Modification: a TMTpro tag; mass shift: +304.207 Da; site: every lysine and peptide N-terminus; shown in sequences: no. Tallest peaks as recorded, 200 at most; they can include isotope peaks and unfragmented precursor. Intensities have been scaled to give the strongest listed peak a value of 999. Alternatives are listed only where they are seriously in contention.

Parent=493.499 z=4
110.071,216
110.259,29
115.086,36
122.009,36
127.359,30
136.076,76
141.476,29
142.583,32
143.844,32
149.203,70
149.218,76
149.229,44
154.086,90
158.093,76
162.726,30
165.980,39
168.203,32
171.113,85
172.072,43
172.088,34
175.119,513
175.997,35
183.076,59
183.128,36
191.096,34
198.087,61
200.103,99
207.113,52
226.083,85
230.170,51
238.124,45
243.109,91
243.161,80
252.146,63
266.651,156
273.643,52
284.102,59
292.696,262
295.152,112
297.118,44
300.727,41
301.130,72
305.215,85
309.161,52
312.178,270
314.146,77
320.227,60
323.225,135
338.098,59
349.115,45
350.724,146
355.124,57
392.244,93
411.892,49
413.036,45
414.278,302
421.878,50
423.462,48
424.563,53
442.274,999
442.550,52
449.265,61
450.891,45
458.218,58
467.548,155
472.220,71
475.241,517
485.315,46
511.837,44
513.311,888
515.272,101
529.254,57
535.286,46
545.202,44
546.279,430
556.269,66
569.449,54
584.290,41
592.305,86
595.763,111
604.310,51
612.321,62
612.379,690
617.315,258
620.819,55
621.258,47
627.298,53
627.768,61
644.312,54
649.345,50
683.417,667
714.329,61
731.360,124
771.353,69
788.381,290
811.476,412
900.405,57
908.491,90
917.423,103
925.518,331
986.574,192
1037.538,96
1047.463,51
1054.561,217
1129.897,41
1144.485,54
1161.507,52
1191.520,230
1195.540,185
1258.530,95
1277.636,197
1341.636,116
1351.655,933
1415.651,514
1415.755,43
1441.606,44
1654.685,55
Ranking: {"HAVAQNEEGNAAYHR": "very strong, 99%"}
Modifications: only the fixed ones
Calculated mass: 1969.9679 Da
Protein match: Enoyl-CoA hydratase domain-containing protein 2, mitochondrial (Echdc2, Q3TLP5)
Taxon: Mus musculus
Observed mass: 1969.967 Da
Specificity: one end was not made by the enzyme
Order taken from the database: none
Ions assigned: 110.071 imm. H, 136.076 imm. Y, 158.093 y1-NH3, 171.113 AV internal, 172.072 GN internal, 175.119 y1, 200.103 AQ internal, 238.124 y3++, 243.109 QN internal, 273.643 y4++, 295.152 y2-NH3, 301.130 YH internal, 305.215 cleaved tag, 309.161 y5++, 312.178 y2, 314.146 AQN internal, 414.278 a1, 442.274 b1, 458.218 y3-NH3, 475.241 y3, 485.315 a2, 513.311 b2, 529.254 y4-NH3, 546.279 y4, 592.305 b8++, 612.379 b3, 617.315 y5, 620.819 b9++, 683.417 b4, 714.329 y6-NH3, 731.360 y6, 771.353 y7-NH3, 788.381 y7, 811.476 b5, 908.491 b6-NH3, 917.423 y8, 925.518 b6, 1037.538 b7-NH3, 1054.561 b7

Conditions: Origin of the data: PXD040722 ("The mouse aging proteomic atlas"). Biological source: Mus musculus. Conditions of this sample: strain: C57BL/6J; genotype: wild type; mixed in run: ages 6, 15, 24 and 30 months. Protein digestion was performed with trypsin. The spectra were recorded on Orbitrap Fusion Lumos.